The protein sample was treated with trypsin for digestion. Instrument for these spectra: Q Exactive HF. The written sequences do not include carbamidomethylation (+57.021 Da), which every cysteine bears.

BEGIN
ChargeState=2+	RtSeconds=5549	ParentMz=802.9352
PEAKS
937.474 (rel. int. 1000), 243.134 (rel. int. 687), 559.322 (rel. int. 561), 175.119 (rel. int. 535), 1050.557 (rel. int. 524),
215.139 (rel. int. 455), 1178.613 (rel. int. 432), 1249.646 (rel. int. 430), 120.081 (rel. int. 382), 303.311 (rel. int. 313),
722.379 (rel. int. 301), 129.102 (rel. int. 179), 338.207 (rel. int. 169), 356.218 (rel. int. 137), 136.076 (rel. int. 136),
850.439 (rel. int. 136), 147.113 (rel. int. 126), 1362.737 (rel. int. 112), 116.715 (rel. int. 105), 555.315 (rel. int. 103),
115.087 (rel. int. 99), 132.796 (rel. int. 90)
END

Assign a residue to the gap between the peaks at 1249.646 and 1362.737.
It works out to 113.091, which fits leucine or isoleucine (L/I) (residue mass 113.084).

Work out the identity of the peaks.
175.12: y1, 559.32: y5, 722.38: y6, 850.44: y7, 937.47: y8, 1050.56: y9, 1178.61: y10, 1249.65: y11, 1362.74: y12, 243.13: b2, 356.22: b3, 555.32: b5, 338.21: b3-H2O, 215.14: a2, 136.08: imm(Y)

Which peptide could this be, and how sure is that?
EILAQLSQYPVSTR
Match probability: 0.99

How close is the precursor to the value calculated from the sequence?
The mass error is -0.7 ppm, as the calculated m/z is 802.9358.

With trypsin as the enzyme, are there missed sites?
Zero.

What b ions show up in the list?
b2, b3 and b5.